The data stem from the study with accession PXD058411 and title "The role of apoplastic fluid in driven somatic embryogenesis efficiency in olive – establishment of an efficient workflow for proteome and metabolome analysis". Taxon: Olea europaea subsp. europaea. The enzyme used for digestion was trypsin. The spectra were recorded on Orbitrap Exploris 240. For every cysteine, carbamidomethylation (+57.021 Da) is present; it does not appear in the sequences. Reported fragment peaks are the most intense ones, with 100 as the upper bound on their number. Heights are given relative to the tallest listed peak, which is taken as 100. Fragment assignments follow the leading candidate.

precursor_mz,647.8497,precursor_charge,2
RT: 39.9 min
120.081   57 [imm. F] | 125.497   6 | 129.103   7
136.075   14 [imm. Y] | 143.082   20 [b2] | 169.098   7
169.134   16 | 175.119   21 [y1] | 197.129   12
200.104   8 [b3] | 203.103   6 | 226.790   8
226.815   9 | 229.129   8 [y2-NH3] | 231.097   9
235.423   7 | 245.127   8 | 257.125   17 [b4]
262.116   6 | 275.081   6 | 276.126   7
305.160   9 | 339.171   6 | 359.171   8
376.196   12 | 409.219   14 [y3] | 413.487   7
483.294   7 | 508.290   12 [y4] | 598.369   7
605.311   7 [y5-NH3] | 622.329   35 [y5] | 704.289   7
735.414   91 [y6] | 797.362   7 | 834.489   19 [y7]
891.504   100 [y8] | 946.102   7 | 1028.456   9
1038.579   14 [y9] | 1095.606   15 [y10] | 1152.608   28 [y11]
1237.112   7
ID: AAGGFGVLNVYAR
Match probability: 0.99
Chemical formula: C59H91N17O16 | Calculated mass: 1293.6830 Da | Mass error: +1.4 ppm | Intensity explained: 70% | Backbone bonds with an ion: 10 of 12 | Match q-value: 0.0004 | Species: Olea europaea | Residues the ladder does not order: Y11-A12